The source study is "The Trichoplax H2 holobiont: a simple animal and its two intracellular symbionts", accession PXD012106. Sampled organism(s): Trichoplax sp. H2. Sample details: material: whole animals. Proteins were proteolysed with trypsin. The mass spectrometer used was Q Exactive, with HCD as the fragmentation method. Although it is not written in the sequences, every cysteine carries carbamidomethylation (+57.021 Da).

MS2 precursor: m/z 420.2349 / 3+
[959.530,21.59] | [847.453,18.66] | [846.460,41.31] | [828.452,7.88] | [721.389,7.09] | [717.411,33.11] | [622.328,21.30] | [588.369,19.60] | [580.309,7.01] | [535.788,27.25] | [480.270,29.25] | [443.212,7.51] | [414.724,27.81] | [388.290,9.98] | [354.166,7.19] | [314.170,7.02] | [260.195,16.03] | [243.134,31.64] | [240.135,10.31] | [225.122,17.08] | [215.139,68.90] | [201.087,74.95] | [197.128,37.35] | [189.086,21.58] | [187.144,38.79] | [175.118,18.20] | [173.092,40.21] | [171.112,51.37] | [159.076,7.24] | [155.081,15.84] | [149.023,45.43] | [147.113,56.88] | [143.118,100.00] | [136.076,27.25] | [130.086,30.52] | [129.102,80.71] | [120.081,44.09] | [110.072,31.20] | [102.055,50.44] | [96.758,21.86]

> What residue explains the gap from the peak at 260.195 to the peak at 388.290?
Observed difference: 128.095. Matching residue: lysine (K). Residue mass: 128.095.

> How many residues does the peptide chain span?
11 residues long.

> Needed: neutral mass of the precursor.
Neutral mass = 3 × (m/z − 1.00728) = 1257.683 Da.

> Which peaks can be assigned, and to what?
147.11  y1
260.20  y2
388.29  y3
588.37  y5
717.41  y6
846.46  y7
959.53  y8
480.27  y8(2+)
580.31  y10(2+)
171.11  b2
129.10  y1-H2O
130.09  y1-NH3
828.45  y7-H2O
414.72  y7-H2O(2+)
535.79  y9-H2O(2+)
143.12  a2
314.17  int AEL
443.21  int AELE
102.06  imm. E

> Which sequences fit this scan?
VAELEEAEKIK, 0.99

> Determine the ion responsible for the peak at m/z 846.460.
The ion at m/z 846.460 is y7, corresponding to the last 7 residues (EEAEKIK), charge 1+.

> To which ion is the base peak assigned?
The m/z 143.118 peak is a2, meaning the first 2 residues (VA), charge 1+, minus CO.

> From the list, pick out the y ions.
y1, y2, y3, y5, y6, y7, y8 and y10.